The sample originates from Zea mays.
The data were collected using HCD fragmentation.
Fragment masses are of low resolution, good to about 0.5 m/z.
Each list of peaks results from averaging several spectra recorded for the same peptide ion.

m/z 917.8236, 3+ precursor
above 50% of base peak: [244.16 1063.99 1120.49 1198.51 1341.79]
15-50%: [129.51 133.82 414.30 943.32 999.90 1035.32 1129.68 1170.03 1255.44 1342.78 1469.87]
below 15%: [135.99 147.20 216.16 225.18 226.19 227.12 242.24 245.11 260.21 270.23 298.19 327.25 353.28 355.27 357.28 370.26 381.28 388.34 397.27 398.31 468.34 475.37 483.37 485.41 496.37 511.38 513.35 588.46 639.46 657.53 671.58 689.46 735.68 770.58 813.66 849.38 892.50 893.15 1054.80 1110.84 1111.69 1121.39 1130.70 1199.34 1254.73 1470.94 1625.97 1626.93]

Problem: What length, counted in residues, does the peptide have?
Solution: Peptide length = 27 residues.

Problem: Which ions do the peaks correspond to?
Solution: y1 (147.20) | a2 (216.16) | b2-18 (226.19) | b2-17 (227.12) | y2-18 (242.24) | b2 (244.16) | y2 (260.21) | b3 (357.28) | y3-18 (370.26) | y3 (388.34) | b4-17 (397.27) | b4 (414.30) | y4 (475.37) | b5-17 (496.37) | b5 (513.35) | y5 (588.46) | y6 (689.46) | y13(2+) (735.68) | y15(2+) (813.66) | y17(2+) (892.50) | y18(2+) (943.32) | y19(2+) (999.90) | y20(2+) (1035.32) | y21(2+) (1063.99) | y22(2+) (1120.49) | y10 (1129.68) | y10 isotope (1130.70) | y23(2+) (1170.03) | y24(2+) (1198.51) | y25(2+) (1254.73) | y12 (1341.79) | y12 isotope (1342.78) | y13 (1469.87) | y13 isotope (1470.94) | y15 (1625.97) | y15 isotope (1626.93)

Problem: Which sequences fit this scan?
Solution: DQLGVLGALTSAGVKPDGGYYTLSQIK, 99%

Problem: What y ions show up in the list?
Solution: y1, y2, y3, y4, y5, y6, y10, y12, y13, y15, y17, y18, y19, y20, y21, y22, y23, y24 and y25.

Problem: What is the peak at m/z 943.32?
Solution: You are looking at y18(2+) at m/z 943.32, which corresponds to the last 18 residues (TSAGVKPDGGYYTLSQIK), charge 2+.

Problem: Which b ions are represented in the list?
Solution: b2, b3, b4 and b5.